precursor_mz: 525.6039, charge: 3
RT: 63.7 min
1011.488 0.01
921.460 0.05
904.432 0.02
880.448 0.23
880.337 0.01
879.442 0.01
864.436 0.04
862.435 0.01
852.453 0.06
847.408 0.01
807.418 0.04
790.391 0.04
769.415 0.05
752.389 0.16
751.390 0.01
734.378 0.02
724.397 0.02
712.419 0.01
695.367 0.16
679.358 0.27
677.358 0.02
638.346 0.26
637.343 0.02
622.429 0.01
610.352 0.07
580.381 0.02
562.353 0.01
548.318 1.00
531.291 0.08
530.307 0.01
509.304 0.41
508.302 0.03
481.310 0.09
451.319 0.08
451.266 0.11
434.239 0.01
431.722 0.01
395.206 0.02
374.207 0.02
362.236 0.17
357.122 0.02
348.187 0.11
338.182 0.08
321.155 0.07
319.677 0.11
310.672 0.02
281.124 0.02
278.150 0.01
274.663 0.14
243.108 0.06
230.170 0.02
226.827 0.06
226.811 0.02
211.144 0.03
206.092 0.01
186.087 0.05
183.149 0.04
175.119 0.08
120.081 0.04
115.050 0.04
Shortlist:
  (tmtpro)-GFEGGQM(ox)PLYR (confidence 99%)
Formula: C64[13C]7H108N16[15N]2O20S; Precursor error: +1.0 ppm; Matched intensity: 75%; Cleavages seen: 10 of 10; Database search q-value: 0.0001; Observed mass: 1573.790 Da; Order not shown by the fragments: none
Annotation:
- y(4)+, 548.318
- b(2)+, 509.304
- b(3)+, 638.346
- b(6)+, 880.448
- b(1)+, 362.236
- b(4)+, 695.367
- b(5)+, 752.389
- y(4)++, 274.663
- y(3)+, 451.266
- a(2)+, 481.310
- y(2)+, 338.182
- y(4)-NH3+, 531.291
- y(1)+, 175.119
- y(2)-NH3+, 321.155
- a(3)+, 610.352
- internal-GGQ, 243.108
- a(6)+, 852.453
- internal-GQ, 186.087
- internal-GG, 115.050
- imm F, 120.081
- internal-PL-CO, 183.149
- internal-PL, 211.144
- internal-PLY, 374.207
- b(4)-H2O+, 677.358
- a(5)+, 724.397
- b(5)-H2O+, 734.378
- b(6)-H2O+, 862.435
- y(3)-NH3+, 434.239
- y(4)-H2O+, 530.307

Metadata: Proteolysis: trypsin. Which instrument? Orbitrap Fusion Lumos.